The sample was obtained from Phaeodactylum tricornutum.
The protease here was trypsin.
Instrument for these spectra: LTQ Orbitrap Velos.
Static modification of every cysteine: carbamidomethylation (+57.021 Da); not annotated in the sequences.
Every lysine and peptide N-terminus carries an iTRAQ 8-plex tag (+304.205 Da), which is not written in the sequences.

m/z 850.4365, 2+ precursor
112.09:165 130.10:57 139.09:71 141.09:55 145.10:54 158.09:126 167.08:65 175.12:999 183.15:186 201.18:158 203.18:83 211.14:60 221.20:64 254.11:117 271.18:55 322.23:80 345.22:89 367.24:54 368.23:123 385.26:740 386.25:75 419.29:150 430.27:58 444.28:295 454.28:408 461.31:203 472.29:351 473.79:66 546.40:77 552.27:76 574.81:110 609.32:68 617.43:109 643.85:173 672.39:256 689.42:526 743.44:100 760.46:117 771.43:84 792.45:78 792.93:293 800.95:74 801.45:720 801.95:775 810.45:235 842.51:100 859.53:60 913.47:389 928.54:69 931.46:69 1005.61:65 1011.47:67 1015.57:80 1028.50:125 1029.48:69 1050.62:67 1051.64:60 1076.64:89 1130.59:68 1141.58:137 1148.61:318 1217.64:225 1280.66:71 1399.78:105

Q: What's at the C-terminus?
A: R, that is, arginine.

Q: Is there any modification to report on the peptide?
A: Yes, it has phosphorylation on S9.

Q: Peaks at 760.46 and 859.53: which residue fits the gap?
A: It works out to 99.07, which fits valine (V) (residue mass 99.07).

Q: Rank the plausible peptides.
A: RIDAVSSDS[Phospho]PIR - firm

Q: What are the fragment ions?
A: [(175.12, "y1"), (385.26, "y3"), (461.31, "b1"), (689.42, "b3"), (760.46, "b4"), (859.53, "b5"), (473.79, "b6++"), (1148.61, "b8"), (574.81, "b8++"), (158.09, "y1-NH3"), (271.18, "y2-NH3"), (367.24, "y3-H2O"), (368.23, "y3-NH3"), (454.28, "y4-H3PO4"), (913.47, "y9-H3PO4"), (1028.50, "y10-H3PO4"), (1141.58, "y11-H3PO4"), (672.39, "b3-NH3"), (743.44, "b4-NH3"), (842.51, "b5-NH3"), (928.54, "b6-H2O"), (1015.57, "b7-H2O"), (1130.59, "b8-H2O"), (1217.64, "b9-H3PO4"), (609.32, "b9-H3PO4++"), (546.40, "a2"), (801.45, "precursor-H3PO4++"), (183.15, "PI-CO internal"), (211.14, "PI internal"), (112.09, "immonium R-NH3"), (801.95, "precursor-H3PO4++ isotope")]

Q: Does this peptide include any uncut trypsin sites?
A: 1, after R1.

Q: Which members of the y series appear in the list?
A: y1 and y3.

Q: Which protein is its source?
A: E2F/DP family winged-helix DNA-binding domain-containing protein (E2F2, B7G3S6), residues 535 to 546.